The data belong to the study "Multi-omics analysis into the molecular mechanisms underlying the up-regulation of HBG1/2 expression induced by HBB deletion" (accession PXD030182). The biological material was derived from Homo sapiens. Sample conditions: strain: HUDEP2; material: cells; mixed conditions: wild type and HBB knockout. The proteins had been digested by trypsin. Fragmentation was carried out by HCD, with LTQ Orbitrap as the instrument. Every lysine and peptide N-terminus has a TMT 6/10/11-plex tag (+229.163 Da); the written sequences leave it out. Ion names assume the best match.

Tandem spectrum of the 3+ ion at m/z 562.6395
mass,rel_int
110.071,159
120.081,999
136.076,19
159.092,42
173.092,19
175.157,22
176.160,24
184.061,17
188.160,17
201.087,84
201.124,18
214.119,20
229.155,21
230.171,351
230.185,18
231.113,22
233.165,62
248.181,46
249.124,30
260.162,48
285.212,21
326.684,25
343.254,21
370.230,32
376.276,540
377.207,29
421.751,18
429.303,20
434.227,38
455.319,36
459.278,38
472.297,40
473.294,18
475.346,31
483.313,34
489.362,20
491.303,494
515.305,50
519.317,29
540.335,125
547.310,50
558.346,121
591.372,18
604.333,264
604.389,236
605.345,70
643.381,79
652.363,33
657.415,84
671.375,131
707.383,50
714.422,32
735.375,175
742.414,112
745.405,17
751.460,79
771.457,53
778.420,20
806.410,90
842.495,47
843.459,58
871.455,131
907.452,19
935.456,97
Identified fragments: 120.081 [imm F], 376.276 [y(1)], 491.303 [y(2)], 230.171 [cleaved tag], 604.333 [b(4)], 604.389 [y(3)], 735.375 [b(5)], 671.375 [b(5)-CH4SO], 871.455 [b(7)-CH4SO], 540.335 [b(4)-CH4SO], 742.414 [b(6)-CH4SO], 935.456 [b(7)], 806.410 [b(6)], 201.087 [internal AE], 751.460 [y(4)], 843.459 [precursor²⁺], 707.383 [a(5)], 547.310 [b(3)], 434.227 [b(2)], 483.313 [b(3)-CH4SO], 370.230 [b(2)-CH4SO], 377.207 [b(1)], 519.317 [a(3)], 778.420 [a(6)], 173.092 [internal AE-CO], 473.294 [y(2)-H2O]
Best candidate: M[+15.9949]GIGMAEFLDK (almost certain)
Mods: oxidation on M1; Chemical formula: C69[13C]8H126N14[15N]2O21S2; Theoretical neutral mass: 1684.8934 Da; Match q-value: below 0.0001; Source protein: Squalene synthase (FDFT1, P37268); Residues: 150-160; Organism: Homo sapiens; Order not fixed by the main ion series: none